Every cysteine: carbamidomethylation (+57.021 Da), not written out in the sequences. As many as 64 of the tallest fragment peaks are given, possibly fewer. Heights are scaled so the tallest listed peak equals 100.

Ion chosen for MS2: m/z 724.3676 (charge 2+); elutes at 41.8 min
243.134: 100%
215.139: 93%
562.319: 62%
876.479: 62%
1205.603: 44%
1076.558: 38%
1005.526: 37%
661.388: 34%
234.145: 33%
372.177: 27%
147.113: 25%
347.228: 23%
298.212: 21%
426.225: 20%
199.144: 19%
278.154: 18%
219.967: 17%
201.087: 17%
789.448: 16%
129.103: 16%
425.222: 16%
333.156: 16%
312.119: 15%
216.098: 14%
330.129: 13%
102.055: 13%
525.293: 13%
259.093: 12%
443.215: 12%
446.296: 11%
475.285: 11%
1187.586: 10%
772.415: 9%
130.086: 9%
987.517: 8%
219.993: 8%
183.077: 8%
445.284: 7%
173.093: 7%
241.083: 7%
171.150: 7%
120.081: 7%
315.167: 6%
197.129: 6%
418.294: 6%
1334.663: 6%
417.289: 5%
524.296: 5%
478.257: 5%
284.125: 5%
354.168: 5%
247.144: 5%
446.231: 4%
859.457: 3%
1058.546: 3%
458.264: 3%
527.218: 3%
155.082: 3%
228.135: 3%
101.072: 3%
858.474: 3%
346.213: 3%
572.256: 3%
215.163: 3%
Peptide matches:
#1 LEEAESQVSQLSK [99%]
Formula: C60H102N16O25
Calculated mass: 1446.7202 Da
Share of listed intensity explained: 77%
Backbone bonds with an ion: 11 of 12
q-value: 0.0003
Stretches of unproven order: L1-E2
Fragment ions: y1 147.113; y2 234.145; y3 347.228; y4 475.285; y5 562.319; y6 661.388; y7 789.448; y8 876.479; y9 1005.526; y10 1076.558; y11 1205.603; b2 243.134; b3 372.177; b4 443.215; b5 572.256; y1-H2O 129.103; y1-NH3 130.086; y4-NH3 458.264; y7-NH3 772.415; y8-H2O 858.474; y8-NH3 859.457; y9-H2O 987.517; y10-H2O 1058.546; y11-H2O 1187.586; b3-H2O 354.168; a2 215.139; internal EA-CO 173.093; internal EA-H2O 183.077; internal EA 201.087; internal SQ 216.098; internal QV 228.135; internal EE-H2O 241.083; internal EE 259.093; internal EEA-H2O 312.119; internal SQV 315.167; internal EEA 330.129; imm Q 101.072; imm E 102.055

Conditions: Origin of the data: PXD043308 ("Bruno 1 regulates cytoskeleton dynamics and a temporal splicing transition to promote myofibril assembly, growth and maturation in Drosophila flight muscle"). The sample analysed here came from Drosophila melanogaster. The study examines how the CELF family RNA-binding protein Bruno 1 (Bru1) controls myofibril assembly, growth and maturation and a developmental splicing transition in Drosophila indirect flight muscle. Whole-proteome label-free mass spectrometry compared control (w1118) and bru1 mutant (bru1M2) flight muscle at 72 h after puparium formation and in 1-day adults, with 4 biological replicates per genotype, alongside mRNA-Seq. Sample conditions: material: flight muscle. Enzyme: trypsin. How were the spectra acquired? On Q Exactive HF, using HCD.